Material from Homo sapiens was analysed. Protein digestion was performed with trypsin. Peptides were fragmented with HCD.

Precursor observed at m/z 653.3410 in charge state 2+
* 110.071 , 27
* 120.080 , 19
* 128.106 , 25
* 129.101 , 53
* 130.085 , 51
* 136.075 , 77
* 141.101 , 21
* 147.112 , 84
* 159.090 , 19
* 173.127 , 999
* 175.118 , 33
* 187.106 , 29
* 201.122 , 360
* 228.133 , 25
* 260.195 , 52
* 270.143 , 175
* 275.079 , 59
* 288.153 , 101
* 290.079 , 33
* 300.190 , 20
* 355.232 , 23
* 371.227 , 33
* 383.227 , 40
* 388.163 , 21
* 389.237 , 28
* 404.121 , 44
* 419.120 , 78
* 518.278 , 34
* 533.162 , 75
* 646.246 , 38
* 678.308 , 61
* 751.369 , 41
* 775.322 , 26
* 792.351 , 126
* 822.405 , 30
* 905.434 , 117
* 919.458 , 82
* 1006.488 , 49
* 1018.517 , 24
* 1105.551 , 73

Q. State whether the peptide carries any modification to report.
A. Yes, it is modified: carbamidomethylation on C7.

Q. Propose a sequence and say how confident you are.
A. SLSLLNC(cam)EEIK (high, 99%)

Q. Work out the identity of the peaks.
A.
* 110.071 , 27 [n/a]
* 120.080 , 19 [n/a]
* 128.106 , 25 [n/a]
* 129.101 , 53 [y1-H2O]
* 130.085 , 51 [y1-NH3]
* 136.075 , 77 [n/a]
* 141.101 , 21 [n/a]
* 147.112 , 84 [y1]
* 159.090 , 19 [n/a]
* 173.127 , 999 [a2]
* 175.118 , 33 [n/a]
* 187.106 , 29 [n/a]
* 201.122 , 360 [b2]
* 228.133 , 25 [int. LN]
* 260.195 , 52 [y2]
* 270.143 , 175 [b3-H2O]
* 275.079 , 59 [int. NC(cam)]
* 288.153 , 101 [b3]
* 290.079 , 33 [int. C(cam)E]
* 300.190 , 20 [n/a]
* 355.232 , 23 [n/a]
* 371.227 , 33 [y3-H2O]
* 383.227 , 40 [b4-H2O]
* 388.163 , 21 [y6-NH3(2+)]
* 389.237 , 28 [y3]
* 404.121 , 44 [int. NC(cam)E]
* 419.120 , 78 [int. C(cam)EE]
* 518.278 , 34 [y4]
* 533.162 , 75 [int. NC(cam)EE]
* 646.246 , 38 [n/a]
* 678.308 , 61 [y5]
* 751.369 , 41 [n/a]
* 775.322 , 26 [y6-NH3]
* 792.351 , 126 [y6]
* 822.405 , 30 [n/a]
* 905.434 , 117 [y7]
* 919.458 , 82 [n/a]
* 1006.488 , 49 [n/a]
* 1018.517 , 24 [y8]
* 1105.551 , 73 [y9]

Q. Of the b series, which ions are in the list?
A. b2 and b3.

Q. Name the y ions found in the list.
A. y1, y2, y3, y4, y5, y6, y7, y8 and y9.

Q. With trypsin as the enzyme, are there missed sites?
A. Zero.

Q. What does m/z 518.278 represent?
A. m/z 518.278 is labelled y4, which refers to the last 4 residues (EEIK), charge 1+.